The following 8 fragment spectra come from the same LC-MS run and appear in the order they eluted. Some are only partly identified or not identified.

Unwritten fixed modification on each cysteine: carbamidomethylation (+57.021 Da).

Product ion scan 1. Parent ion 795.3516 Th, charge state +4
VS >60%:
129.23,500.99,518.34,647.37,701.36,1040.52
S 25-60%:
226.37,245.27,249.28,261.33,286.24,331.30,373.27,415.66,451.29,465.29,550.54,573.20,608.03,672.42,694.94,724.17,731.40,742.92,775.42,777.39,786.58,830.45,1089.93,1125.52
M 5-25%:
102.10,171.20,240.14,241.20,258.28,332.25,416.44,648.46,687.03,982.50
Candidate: KEEGEQEVAVDEGSDEN[+0.9840]KVEAEEEGAENK
Assignment confidence: about even, 45%
Alternatives: KEEGEQEVAVDEGSDENKVEAEEEGAENK selected as M+1, less likely, 20%; other, less likely, 35%
A deamidated peptide is hard to tell from a heavier isotope of the unmodified one.
Fragment assignments (best match): {"y2": 261.33, "y5": 518.34, "y6": 647.37, "y19++": 1040.52, "y20++": 1089.93, "y21++": 1125.52, "b2": 258.28, "b5": 573.20, "b6": 701.36, "b7": 830.45, "b7++": 415.66, "b8++": 465.29, "b9++": 500.99, "b10++": 550.54, "b11++": 608.03, "b12++": 672.42, "y1-H2O": 129.23, "y3-NH3": 373.27, "b2-H2O": 240.14, "b9-H2O": 982.50, "y6 isotope": 648.46}

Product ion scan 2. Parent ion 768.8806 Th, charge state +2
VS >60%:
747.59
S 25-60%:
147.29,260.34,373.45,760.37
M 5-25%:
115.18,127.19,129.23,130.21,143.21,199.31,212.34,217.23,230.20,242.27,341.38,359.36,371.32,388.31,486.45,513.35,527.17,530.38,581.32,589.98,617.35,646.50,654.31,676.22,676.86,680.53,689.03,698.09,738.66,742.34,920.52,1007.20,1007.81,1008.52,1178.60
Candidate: AASEK[+43.0058]SCNCLLLK
Assignment confidence: highly likely, 90%
Molecular formula: C62H109N19O22S2
Fragment assignments: {"y1": 147.29, "y2": 260.34, "y3": 373.45, "y4": 486.45, "y5": 646.50, "y7": 920.52, "y8": 1007.81, "y9": 1178.60, "y9++": 589.98, "y10++": 654.31, "y11++": 698.09, "b2": 143.21, "b3": 230.20, "b4": 359.36, "b5": 530.38, "b6": 617.35, "y1-H2O": 129.23, "y2-H2O": 242.27, "y11-H2O++": 689.03, "b3-H2O": 212.34, "b4-H2O": 341.38, "b5-NH3": 513.35, "a2": 115.18}

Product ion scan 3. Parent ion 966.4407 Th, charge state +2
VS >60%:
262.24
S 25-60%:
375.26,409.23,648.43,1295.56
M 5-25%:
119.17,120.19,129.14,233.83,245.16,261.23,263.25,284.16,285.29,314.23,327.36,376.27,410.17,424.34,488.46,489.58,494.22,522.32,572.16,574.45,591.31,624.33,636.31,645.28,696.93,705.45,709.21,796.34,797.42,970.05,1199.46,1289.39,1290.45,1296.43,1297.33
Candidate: FNFLNPN[+0.9840]DPYHAYYR
Assignment confidence: about even, 45%
Alternatives: FNFLNPNDPYHAYYR selected as M+1, less likely, 30%; FNFLN[+0.9840]PNDPYHAYYR, less likely, 10%; other, less likely, 15%
Fragment assignments (best match): {"y4": 572.16, "y5": 709.21, "y9": 1199.46, "b2": 262.24, "b3": 409.23, "b4": 522.32, "b5": 636.31, "y9-H2O++": 591.31, "y11-H2O++": 696.93, "b2-NH3": 245.16, "a4": 494.22, "a6": 705.45, "b3 isotope": 410.17}

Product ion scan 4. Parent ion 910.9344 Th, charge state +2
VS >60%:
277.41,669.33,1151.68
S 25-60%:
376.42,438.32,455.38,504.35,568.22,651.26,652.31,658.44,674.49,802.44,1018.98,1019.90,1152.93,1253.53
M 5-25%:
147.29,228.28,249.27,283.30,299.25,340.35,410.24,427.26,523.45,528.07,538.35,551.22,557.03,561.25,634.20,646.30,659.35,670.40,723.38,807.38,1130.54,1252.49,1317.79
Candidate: FEVQGLQPN[+0.9840]GEEMTLK
Assignment confidence: almost certain, 98%
Molecular formula: C79H125N19O28S
Fragment assignments: {"y1": 147.29, "y7": 807.38, "y9": 1019.90, "y12": 1317.79, "y13++": 723.38, "b2": 277.41, "b3": 376.42, "b4": 504.35, "b5": 561.25, "b6": 674.49, "b7": 802.44, "y10-NH3": 1130.54, "a2": 249.27, "a6": 646.30}

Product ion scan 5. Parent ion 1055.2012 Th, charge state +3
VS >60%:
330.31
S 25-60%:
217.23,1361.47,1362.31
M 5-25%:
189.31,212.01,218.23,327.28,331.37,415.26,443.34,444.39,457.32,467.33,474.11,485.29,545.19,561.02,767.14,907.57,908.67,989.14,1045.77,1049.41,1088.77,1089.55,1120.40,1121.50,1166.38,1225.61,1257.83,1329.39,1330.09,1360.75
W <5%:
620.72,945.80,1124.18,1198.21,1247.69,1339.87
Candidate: SELLPNDM[+15.9949]ASLGTTALQFHPAGPLQTPSPR selected as M+1
Assignment confidence: about even, 50%
Alternatives: SELLPNDM[+15.9949]ASLGTTALQFHPAGPLQ[+0.9840]TPSPR, less likely, 20%; SELLPNDM[+15.9949]ASLGTTALQ[+0.9840]FHPAGPLQTPSPR, less likely, 5%; other, less likely, 25%
Fragment assignments (best match): {"y11++": 561.02, "y12": 1257.83, "y14++": 767.14, "y21++": 1088.77, "y22++": 1124.18, "y26++": 1360.75, "y26+++": 907.57, "b2": 217.23, "b3": 330.31, "b4": 443.34, "a2": 189.31, "b4 isotope": 444.39}

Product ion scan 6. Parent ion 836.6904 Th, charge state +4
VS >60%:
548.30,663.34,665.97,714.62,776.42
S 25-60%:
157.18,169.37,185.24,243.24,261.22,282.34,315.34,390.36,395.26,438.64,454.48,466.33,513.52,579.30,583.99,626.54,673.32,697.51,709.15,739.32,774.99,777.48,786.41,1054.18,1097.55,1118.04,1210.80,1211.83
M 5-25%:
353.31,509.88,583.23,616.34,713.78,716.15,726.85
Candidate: IAPALISSGISVVEQEKLDNLM[+15.9949]LELDGTENK selected as M+1
Assignment confidence: more likely than not, 70%
Alternatives: IAPALISSGISVVEQEKLDN[+0.9840]LM[+15.9949]LELDGTENK, less likely, 15%; other, less likely, 15%
A deamidated peptide is hard to tell from a heavier isotope of the unmodified one.
Fragment assignments (best match): {"y2": 261.22, "y3": 390.36, "y5": 548.30, "y6": 663.34, "y7": 776.42, "y9++": 509.88, "y10++": 583.23, "y15+++": 583.99, "y19++": 1118.04, "y21++": 1210.80, "b2": 185.24, "b3": 282.34, "b4": 353.31, "b5": 466.33, "b6": 579.30, "y2-H2O": 243.24, "a2": 157.18, "y7 isotope": 777.48}

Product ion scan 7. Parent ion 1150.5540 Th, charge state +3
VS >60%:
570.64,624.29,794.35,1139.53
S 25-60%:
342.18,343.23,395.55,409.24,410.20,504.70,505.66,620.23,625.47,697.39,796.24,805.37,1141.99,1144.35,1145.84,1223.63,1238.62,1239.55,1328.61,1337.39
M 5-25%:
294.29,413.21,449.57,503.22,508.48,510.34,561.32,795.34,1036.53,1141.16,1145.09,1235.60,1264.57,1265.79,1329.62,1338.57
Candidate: NRAPEEVTELVLDNCLCVN[+0.9840]GEIEGLNDTFK
Assignment confidence: about even, 40%
Alternatives: NRAPEEVTELVLDNCLCVNGEIEGLNDTFK selected as M+1, less likely, 35%; other, less likely, 25%
A deamidated peptide is hard to tell from a heavier isotope of the unmodified one.
Fragment assignments (best match): {"y2": 294.29, "y4": 510.34, "y5": 624.29, "y7": 794.35, "y9": 1036.53, "y12": 1337.39, "b3": 342.18, "b6": 697.39, "b7": 796.24, "b8++": 449.57, "b10": 1139.53, "b10++": 570.64, "b11": 1238.62, "b11++": 620.23, "b22++": 1264.57, "b23++": 1328.61, "y5 isotope": 625.47, "y7 isotope": 795.34, "b11 isotope": 1239.55, "y12 isotope": 1338.57}

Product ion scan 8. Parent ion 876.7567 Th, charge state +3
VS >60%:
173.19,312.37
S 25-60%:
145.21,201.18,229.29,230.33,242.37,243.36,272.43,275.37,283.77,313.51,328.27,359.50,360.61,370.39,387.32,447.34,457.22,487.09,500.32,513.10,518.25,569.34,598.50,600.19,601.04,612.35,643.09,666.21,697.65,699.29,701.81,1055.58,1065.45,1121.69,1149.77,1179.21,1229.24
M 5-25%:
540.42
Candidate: TAVDLESLASQ[+0.9840]LTADLQEVSEDHR
Assignment confidence: less likely, 15%
Alternatives: TAVDLESLASQLTADLQ[+0.9840]EVSEDHR, less likely, 15%; other, more likely than not, 70%
The peaks do not settle the modification site.
Fragment assignments (best match): {"y2": 312.37, "y5": 643.09, "y16+++": 601.04, "y19++": 1065.45, "y20++": 1121.69, "y21++": 1179.21, "b2": 173.19, "b3": 272.43, "b4": 387.32, "b5": 500.32, "b13++": 666.21, "b14++": 701.81, "a2": 145.21}

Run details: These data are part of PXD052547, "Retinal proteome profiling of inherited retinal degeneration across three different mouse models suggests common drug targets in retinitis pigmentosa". The sample comes from Mus musculus. Experimental condition: material: retina; genotype: RhoP23H/WT heterozygous; health: retinitis pigmentosa model (autosomal dominant). Proteolytic enzyme: trypsin. These are HCD spectra acquired on Orbitrap Fusion Lumos. Fragment m/z values are accurate only to about 0.5.